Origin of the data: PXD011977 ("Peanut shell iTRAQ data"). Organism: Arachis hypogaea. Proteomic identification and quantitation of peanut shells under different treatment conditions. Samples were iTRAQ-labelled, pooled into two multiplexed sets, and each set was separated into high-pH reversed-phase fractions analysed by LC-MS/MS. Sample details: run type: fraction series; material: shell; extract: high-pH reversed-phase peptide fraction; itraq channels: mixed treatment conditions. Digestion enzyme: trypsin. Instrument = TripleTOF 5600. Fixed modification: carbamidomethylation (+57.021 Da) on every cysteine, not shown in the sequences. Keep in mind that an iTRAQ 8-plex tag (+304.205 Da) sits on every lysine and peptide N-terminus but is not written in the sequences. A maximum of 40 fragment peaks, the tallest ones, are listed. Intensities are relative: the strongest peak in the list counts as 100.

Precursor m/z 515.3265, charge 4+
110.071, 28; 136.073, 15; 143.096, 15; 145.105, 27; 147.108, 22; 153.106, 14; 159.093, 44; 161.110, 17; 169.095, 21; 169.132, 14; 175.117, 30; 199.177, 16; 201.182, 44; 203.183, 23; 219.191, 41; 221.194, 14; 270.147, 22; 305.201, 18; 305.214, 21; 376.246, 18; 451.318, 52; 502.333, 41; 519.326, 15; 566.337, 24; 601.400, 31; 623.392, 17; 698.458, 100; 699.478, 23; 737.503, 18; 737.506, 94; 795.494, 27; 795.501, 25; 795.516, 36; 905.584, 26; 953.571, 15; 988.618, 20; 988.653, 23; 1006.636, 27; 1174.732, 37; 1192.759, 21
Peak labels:
| m/z | ion |
|---|---|
| 175.12 | y1 |
| 502.33 | y4 |
| 601.40 | y5 |
| 698.46 | y6 |
| 795.52 | y7 |
| 953.57 | y9 |
| 737.51 | b1 |
| 905.58 | b3 |
| 1006.64 | b4 |
| 1192.76 | b6 |
| 988.65 | b4-H2O |
| 1174.73 | b6-H2O |
| 623.39 | b7-H2O++ |
| 169.10 | PA internal |
| 305.21 | whole tag |
Peptide: KPATVSAPPVTLLR - 0.99
Molecular formula: C80[13C]14H164N24[15N]2O24
Theoretical neutral mass: 2057.2822 Da
Precursor mass error: -2.6 ppm
Matched intensity: 48%
Cleavages seen: 10 of 13
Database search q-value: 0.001
Measured neutral mass: 2057.277 Da